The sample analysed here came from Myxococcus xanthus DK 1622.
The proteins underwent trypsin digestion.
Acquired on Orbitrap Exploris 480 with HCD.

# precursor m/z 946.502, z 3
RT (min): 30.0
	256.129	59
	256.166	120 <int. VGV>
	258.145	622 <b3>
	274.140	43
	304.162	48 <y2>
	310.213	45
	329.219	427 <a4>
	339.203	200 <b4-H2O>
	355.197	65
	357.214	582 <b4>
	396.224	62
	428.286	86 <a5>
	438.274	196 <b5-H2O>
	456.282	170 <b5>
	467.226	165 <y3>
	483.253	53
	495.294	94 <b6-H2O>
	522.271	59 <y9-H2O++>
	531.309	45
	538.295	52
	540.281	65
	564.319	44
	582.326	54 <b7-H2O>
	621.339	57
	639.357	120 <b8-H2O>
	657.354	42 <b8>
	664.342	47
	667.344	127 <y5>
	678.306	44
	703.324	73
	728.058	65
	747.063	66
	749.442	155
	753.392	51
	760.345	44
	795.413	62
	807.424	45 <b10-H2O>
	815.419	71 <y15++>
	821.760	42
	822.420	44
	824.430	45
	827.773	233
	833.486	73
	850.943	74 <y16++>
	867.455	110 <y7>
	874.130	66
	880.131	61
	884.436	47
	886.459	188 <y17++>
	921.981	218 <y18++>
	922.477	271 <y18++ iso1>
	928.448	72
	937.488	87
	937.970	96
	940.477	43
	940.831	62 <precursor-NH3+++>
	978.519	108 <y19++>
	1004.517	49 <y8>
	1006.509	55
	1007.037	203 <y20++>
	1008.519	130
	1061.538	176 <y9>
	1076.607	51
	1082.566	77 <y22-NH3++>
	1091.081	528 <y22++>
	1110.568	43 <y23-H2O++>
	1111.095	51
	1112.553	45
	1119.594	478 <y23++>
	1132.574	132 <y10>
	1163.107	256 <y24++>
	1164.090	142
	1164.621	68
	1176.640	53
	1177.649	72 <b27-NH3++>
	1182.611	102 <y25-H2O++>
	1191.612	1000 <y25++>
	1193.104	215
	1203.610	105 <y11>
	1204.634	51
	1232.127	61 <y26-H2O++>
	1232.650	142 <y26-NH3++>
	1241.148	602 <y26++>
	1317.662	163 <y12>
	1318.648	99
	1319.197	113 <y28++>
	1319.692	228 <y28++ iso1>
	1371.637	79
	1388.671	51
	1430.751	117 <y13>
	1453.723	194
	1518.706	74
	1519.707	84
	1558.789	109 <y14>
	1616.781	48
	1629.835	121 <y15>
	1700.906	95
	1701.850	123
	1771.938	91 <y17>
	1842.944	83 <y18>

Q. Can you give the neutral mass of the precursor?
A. 2836.484 Da, i.e. (m/z − 1.00728) × 3.

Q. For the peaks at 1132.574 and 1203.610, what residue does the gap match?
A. Peak-to-peak difference 71.036; matches alanine (A), residue mass 71.037.

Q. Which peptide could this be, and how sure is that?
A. TVGVVGSGPAGLAAAAQLNAAGHTVTVYER
How sure: near certain